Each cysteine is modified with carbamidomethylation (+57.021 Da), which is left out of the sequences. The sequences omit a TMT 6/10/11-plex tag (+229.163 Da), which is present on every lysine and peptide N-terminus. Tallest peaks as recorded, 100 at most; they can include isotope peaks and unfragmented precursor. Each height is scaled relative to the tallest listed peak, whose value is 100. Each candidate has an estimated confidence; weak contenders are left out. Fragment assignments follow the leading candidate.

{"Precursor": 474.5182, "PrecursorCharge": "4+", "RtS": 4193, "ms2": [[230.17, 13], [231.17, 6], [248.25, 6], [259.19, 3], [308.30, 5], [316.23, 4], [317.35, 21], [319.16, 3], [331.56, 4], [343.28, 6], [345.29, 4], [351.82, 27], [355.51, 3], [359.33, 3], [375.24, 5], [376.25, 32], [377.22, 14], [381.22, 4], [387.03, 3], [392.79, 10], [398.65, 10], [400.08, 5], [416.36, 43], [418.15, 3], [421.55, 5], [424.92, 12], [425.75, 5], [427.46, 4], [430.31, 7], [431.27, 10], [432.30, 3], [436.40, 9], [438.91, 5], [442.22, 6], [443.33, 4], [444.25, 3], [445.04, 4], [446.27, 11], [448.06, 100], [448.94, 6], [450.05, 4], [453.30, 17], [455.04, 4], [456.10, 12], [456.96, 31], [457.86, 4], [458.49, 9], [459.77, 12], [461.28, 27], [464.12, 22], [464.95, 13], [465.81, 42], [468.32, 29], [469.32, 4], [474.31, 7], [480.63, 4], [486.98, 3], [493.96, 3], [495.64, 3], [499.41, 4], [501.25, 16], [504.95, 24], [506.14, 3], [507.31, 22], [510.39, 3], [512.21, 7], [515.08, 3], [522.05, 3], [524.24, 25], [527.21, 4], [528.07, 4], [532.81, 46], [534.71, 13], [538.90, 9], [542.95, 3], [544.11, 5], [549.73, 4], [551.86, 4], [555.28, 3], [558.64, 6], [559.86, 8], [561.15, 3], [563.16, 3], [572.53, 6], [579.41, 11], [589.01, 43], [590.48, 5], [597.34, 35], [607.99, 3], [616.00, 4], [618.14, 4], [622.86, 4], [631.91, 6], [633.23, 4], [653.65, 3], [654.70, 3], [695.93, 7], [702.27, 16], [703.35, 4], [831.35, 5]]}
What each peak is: y1 = 376.25; y2 = 504.95; y3 = 633.23; y6^2 = 468.32; y7^2 = 532.81; y8^2 = 597.34; b2 = 442.22; b3 = 589.01; b4 = 702.27; y2 M+1 = 506.14; b4 M+1 = 703.35
Top candidate: IVFLEESSQQEK, 0.99
Mods: only the fixed ones
Elemental formula: C79[13C]8H141N17[15N]2O27
Precursor mass error: -0.9 ppm
Share of listed intensity explained: 23%
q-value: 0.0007
Precursor neutral mass: 1894.044 Da

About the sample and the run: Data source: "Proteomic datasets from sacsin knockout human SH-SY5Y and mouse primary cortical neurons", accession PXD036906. The sample was prepared from Mus musculus. The proteins were cleaved with trypsin. Peptide fragmentation: CID. Fragment m/z values are accurate only to about 0.5.